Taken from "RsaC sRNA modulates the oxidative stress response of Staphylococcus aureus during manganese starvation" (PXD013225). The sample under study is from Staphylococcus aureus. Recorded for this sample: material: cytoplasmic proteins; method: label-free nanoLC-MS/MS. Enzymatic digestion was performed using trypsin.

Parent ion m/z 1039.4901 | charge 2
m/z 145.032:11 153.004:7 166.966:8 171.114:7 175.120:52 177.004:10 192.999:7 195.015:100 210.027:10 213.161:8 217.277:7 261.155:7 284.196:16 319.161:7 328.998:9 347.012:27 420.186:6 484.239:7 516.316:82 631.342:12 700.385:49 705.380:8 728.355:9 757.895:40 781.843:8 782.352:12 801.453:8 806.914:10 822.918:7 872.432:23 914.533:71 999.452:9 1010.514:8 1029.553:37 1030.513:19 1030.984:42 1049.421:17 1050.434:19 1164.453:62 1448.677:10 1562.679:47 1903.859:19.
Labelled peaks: 171.114 [int AV], 175.120 [y1], 213.161 [int LV], 284.196 [int IAV], 516.316 [y4], 631.342 [y5], 700.385 [y12^2], 757.895 [y13^2], 781.843 [b14^2], 801.453 [y7], 872.432 [y15^2], 914.533 [y8], 1029.553 [y9], 1030.984 [precursor-NH3^2], 1049.421 [b9], 1164.453 [b10], 1562.679 [b14], 1903.859 [b17]
Suggested sequence: YGNNDDRVDDIAVDLVER
Conf.: 0.99
Monoisotopic mass: 2076.9712 Da
Mass error: -2.7 ppm
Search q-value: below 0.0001
Source protein: Formate acetyltransferase (pflB, Q99WZ7)
Residues: 561-578
Species: Staphylococcus aureus